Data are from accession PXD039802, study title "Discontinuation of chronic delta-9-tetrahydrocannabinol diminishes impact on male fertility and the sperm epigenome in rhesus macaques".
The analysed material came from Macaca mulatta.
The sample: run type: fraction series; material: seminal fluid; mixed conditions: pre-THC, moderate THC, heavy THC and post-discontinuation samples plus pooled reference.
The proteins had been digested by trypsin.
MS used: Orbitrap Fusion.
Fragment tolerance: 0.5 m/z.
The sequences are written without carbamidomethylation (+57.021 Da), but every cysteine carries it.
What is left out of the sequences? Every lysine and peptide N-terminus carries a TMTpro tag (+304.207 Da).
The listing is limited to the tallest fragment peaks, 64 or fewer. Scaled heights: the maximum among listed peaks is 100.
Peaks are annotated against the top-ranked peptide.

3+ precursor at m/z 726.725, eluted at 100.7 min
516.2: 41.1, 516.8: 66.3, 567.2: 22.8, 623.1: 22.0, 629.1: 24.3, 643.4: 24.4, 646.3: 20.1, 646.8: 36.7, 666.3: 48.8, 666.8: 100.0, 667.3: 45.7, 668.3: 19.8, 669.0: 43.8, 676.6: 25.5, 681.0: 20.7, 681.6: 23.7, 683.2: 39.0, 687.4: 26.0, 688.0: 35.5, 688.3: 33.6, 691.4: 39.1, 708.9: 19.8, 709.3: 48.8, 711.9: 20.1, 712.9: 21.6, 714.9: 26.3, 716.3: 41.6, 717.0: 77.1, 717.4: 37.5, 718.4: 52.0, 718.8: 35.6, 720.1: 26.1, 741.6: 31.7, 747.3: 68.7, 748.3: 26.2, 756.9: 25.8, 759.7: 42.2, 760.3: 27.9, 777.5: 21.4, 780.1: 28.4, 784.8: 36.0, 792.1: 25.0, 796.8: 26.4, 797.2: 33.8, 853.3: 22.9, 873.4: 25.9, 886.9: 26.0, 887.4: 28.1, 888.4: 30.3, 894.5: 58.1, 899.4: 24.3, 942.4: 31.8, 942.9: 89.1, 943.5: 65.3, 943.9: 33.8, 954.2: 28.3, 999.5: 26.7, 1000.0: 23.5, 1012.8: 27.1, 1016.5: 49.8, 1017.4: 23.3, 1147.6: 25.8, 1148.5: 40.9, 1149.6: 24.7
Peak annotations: b6++ (516.2) | b8++ (646.8) | y12++ (716.3) | b4+ (747.3) | b4+ isotope (748.3) | b11++ (797.2) | y15++ (886.9) | b5+ (894.5) | y9+ (1016.5) | y9+ isotope (1017.4) | y10+ (1147.6)
Leading candidate: TIVEFHMETEAQAIVR, high
Modifications: only the fixed ones
Formula: C90[13C]7H157N23[15N]2O29S
Calculated mass: 2177.1475 Da
Explained intensity: 19%
Bonds covered: 7 of 15
Measured neutral mass: 2177.153 Da
Residues the ladder does not order: I2-E4, T9-A11, Q12-R16